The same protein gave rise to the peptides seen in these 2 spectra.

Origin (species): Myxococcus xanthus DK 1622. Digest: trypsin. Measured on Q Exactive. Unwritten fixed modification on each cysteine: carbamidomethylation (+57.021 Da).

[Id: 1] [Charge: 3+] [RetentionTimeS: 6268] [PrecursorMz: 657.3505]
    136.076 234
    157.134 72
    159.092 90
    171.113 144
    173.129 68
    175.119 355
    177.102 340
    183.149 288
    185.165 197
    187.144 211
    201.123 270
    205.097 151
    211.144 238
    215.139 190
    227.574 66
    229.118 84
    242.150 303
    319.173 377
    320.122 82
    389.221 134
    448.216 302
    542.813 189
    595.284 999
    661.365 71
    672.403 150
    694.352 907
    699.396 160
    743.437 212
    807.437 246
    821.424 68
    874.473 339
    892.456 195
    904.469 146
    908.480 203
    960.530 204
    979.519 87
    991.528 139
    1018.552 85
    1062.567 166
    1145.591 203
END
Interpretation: GFDPYKLAVATLVFEGSR (99%)
Fragment annotation: y1 +R 175.119, y3 +GS 319.173, y4 +E 448.216, y5 +F 595.284, y6 +V 694.352, y7 +L 807.437, y8 +T 908.480, y9 +A 979.519, b2 +GF 205.097, b3 +D 320.122, b7 821.424, b8 +A 892.456, b9 +V 991.528, b10 +A 1062.567, y16-H2O++ 874.473, b11-H2O 1145.591, a2 177.102, int(AV) 171.113, int(TL-CO) 187.144, int(TL) 215.139, int(AVA) 242.150, int(PYK) 389.221, immonium Y 136.076

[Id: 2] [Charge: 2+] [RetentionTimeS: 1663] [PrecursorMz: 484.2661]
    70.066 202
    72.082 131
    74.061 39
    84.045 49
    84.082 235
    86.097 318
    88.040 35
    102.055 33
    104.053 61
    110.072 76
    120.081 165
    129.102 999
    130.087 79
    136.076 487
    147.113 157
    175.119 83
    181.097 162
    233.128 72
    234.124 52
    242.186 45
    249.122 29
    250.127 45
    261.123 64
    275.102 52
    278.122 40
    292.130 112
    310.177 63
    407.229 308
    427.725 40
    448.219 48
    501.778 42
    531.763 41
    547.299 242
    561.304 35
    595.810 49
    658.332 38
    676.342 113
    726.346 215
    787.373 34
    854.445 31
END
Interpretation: LKGFDPYK (99%)
Fragment annotation: y1 +K 147.113, y2 +Y 310.177, y3 +P 407.229, y6 +GFD 726.346, y7 +K 854.445, y7++ 427.725, b2 +LK 242.186, b5 +GFD 561.304, y1-H2O 129.102, y1-NH3 130.087, int(PY-CO) 233.128, int(PY) 261.123, int(KGFD) 448.219, immonium P 70.066, immonium K-NH3 84.082, immonium L/I 86.097, immonium D 88.040, immonium F 120.081, immonium Y 136.076

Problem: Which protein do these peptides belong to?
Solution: Oxidase, FAD binding (MXAN_1676, Q1DBP5).

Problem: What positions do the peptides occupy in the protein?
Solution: LKGFDPYK (414-421), GFDPYKLAVATLVFEGSR (416-433).

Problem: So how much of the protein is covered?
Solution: 20 of 631 residues covered (3%).